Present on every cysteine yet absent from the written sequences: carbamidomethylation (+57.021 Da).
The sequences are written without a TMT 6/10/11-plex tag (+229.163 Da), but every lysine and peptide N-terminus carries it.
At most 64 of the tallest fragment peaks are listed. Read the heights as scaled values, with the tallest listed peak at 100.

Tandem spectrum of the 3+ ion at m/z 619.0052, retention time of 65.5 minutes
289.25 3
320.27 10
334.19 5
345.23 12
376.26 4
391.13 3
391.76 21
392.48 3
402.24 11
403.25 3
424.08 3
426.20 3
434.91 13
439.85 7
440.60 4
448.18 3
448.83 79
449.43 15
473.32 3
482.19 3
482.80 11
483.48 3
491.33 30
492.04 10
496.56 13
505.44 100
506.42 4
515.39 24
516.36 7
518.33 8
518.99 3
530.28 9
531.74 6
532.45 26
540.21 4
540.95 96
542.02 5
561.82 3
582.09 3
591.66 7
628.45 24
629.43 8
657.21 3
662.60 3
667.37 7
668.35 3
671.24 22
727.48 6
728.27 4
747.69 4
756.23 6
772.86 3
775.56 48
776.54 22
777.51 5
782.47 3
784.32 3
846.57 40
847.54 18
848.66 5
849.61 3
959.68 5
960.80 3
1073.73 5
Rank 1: DQGHDNLAFLLLNR, probability 99%
Modifications: only the fixed ones
Theoretical neutral mass: 1853.9951 Da
Mass error: -0.7 ppm
Intensity explained: 72%
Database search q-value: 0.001
Measured neutral mass: 1853.994 Da
Order not shown by the fragments: N13-R14
Peak identities:
* 289.25 = y2
* 334.19 = b4^2
* 345.23 = b1
* 391.76 = b5^2
* 402.24 = y3
* 403.25 = y3 M+1
* 448.83 = b6^2
* 473.32 = b2
* 496.56 = b7-H2O^2
* 505.44 = b7^2
* 515.39 = y4
* 516.36 = y4 M+1
* 530.28 = b3
* 540.95 = b8^2
* 628.45 = y5
* 629.43 = y5 M+1
* 667.37 = b4
* 668.35 = b4 M+1
* 671.24 = b10^2
* 727.48 = b11^2
* 775.56 = y6
* 776.54 = y6 M+1
* 782.47 = b5
* 846.57 = y7
* 847.54 = y7 M+1
* 959.68 = y8
* 960.80 = y8 M+1
* 1073.73 = y9

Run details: Organism(s): Pelagomonas calceolata. The study examines how the marine pelagophyte Pelagomonas calceolata acclimates to combined iron and light limitation. Cultures grown at high or low light and iron replete, deplete, or iron-resupplied were sampled at day and night for TMT-labelled proteomics, pooled into five TMT 10-plex sets with internal reference channels and fractionated by high-pH chromatography. The sample: strain: CCMP1756; material: cells; medium: Aquil synthetic seawater; mixed conditions: iron replete, deplete and resupply at high and low light, day and night, plus pooled reference; fraction: 10. The digest was prepared with trypsin. Run on LTQ Orbitrap Velos, fragmented with CID. The fragment scans are low resolution (about ±0.5 m/z).